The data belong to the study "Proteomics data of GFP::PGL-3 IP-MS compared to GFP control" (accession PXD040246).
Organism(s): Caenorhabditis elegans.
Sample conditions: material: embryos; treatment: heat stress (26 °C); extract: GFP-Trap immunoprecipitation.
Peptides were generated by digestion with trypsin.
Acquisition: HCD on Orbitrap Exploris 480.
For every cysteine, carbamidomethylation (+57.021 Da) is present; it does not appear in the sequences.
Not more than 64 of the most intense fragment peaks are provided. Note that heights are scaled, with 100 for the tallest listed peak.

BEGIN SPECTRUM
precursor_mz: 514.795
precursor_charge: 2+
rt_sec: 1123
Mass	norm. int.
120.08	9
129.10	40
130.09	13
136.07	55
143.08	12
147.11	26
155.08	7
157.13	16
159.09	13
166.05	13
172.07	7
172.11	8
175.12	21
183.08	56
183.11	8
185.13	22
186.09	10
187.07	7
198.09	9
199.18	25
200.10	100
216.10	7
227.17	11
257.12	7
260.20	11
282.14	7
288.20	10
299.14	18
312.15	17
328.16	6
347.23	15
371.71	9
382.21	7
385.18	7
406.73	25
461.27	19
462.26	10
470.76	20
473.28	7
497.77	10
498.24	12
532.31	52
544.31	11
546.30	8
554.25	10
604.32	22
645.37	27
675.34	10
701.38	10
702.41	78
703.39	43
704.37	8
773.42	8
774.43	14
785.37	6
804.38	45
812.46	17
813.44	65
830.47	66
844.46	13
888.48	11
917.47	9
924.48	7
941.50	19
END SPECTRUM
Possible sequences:
  LAAQTAIANR - strong
Calculated mass: 1027.5774 Da | Share of listed intensity explained: 10% | Cleavages seen: 6 of 9 | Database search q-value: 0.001 | Protein: WW domain-containing protein (tcer-1, Q95PX7) | Location: 678-687 | Species: Caenorhabditis elegans
What each peak is: 175.12 = y1; 473.28 = y4; 544.31 = y5; 645.37 = y6; 773.42 = y7; 844.46 = y8; 185.13 = b2; 157.13 = a2